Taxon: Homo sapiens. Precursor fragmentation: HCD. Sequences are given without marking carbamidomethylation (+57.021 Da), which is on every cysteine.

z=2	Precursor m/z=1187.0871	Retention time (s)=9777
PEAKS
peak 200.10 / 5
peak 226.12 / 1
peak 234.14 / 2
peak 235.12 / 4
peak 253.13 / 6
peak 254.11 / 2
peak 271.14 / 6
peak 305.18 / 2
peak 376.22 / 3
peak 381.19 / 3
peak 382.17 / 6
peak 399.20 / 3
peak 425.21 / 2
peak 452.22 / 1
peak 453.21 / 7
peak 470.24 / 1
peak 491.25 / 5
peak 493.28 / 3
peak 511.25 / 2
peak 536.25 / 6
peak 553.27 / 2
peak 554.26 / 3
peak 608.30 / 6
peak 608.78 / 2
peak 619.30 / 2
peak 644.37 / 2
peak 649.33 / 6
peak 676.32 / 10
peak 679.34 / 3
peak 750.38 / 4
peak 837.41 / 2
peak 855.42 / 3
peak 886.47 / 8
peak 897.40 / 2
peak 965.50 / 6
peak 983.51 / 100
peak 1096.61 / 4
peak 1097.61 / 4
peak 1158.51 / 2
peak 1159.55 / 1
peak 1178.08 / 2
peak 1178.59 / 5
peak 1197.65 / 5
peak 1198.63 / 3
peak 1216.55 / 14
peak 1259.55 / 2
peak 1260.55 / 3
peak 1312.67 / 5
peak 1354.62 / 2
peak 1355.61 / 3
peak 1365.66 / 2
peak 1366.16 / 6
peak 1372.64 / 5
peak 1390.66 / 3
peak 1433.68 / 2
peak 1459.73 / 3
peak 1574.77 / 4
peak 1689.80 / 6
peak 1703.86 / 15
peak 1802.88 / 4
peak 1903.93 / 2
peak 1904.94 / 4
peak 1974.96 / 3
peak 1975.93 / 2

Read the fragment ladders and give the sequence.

For precursor m/z 1187.0871 and charge 2+: neutral mass 2372.160 Da.

The y-ion series, read from the C-terminus, with a start of 19.018 (water plus a proton):
y2 234.14: +215.12 = a mass that would fit K + S
y3 305.18: +71.04 = A
y4 376.22: +71.04 = A
y5 491.25: +115.03 = D
y6 619.30: +128.05 = Q
y7 676.32: +57.02 = G
y9 886.47: +210.15 = a mass that would fit L/I + P
y10 983.51: +97.04 = P
y12 1197.65: +214.14 = a mass that would fit L/I + T
y13 1312.67: +115.02 = D
y14 1459.73: +147.06 = F
y15 1574.77: +115.04 = D
y16 1689.80: +115.03 = D
y17 1802.88: +113.08 = L/I
y18 1903.93: +101.05 = T
y19 1974.96: +71.03 = A
What is left from the last y ion to MH+: 398.21 = unidentified residues

b ladder, read from the N-terminal end, beginning with a proton (1.007):
b2 200.10: +199.09 = a mass that would fit A + Q
b3 271.14: +71.04 = A
b4 399.20: +128.06 = Q
b5 470.24: +71.04 = A
b(n) 1390.66: +920.42 = unidentified residues

The steps fix (199.09 Da)AQATLDDFD(214.14 Da)P(210.15 Da)GQDAA(215.12 Da), where a mass stands for residues that they leave open. Mass does not tell L from I, so L stands for either.

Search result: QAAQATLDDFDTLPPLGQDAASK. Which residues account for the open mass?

Gap 199.09 -> QA (199.096)
Gap 214.14 -> TL (214.132)
Gap 210.15 -> PL (210.137)
Gap 215.12 -> SK (215.127)
Peptide mass: 2372.150 Da (calculated).

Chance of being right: 99%
Peaks accounted for: 983.51 = y10, 676.32 = y7, 886.47 = y9, 453.21 = b5-NH3, 253.13 = b3-H2O, 382.17 = b4-NH3, 1689.80 = y16, 965.50 = y10-H2O, 271.14 = b3, 200.10 = b2, 1372.64 = b13-H2O, 1197.65 = y12, 1312.67 = y13, 491.25 = y5, 1178.59 = precursor-H2O^2 isotope, 1574.77 = y15, 1802.88 = y17, 1904.94 = y18 isotope, 554.26 = b6-NH3, 1390.66 = b13, 399.20 = b4, 381.19 = b4-H2O, 1459.73 = y14, 376.22 = y4, 493.28 = int(PPLGQ), 1260.55 = b12-H2O isotope, 1974.96 = y19, 254.11 = b3-NH3, 305.18 = y3, 897.40 = b9-NH3, 619.30 = y6, 553.27 = b6-H2O, 1259.55 = b12-H2O, 1158.51 = b11-H2O, 234.14 = y2, 1178.08 = precursor-H2O^2, 511.25 = int(PLGQD), 1903.93 = y18, 470.24 = b5, 452.22 = b5-H2O